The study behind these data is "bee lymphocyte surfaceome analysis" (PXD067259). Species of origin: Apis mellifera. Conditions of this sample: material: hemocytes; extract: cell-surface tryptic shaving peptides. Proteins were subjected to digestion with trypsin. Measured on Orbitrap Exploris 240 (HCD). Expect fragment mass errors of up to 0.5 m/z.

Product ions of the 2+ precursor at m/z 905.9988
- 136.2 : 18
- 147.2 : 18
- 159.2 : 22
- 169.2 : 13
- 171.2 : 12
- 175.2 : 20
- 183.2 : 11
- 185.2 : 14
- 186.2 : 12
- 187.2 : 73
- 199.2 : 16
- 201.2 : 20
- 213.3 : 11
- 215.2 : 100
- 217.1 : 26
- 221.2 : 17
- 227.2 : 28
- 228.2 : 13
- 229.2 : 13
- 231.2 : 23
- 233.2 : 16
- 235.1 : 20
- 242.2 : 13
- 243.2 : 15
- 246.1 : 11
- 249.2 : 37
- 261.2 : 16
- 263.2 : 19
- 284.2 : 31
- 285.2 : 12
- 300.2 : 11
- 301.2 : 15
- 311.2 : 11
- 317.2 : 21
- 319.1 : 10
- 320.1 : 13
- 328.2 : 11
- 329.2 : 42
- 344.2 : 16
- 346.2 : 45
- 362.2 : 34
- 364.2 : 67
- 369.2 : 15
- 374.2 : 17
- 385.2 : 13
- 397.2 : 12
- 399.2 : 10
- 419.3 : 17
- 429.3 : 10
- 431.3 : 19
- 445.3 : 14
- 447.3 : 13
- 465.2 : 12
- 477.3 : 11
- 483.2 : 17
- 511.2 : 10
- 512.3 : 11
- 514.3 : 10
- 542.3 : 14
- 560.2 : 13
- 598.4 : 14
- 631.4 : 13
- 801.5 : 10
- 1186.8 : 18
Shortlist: {"DLPEGLGTQVAVSAVGAVK": "very likely, 90%"}
Modifications: none
Elemental formula: C79H135N21O27
Theoretical neutral mass: 1809.9836 Da
Error: -0.3 ppm
Bonds covered: 9 of 18
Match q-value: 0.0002
Source protein: CD109 antigen (LOC413980, A0A7M7R9K9)
Location: 1191-1209
Order not shown by the fragments: D1-L2, P3-G5, G7-V10, A11-V12, S13-V15
Fragment ions:
147.2,y1
246.1,y2
317.2,y3
374.2,y4
631.4,y7
801.5,y9
1186.8,y13
229.2,b2
512.3,b5
300.2,y3-NH3
201.2,a2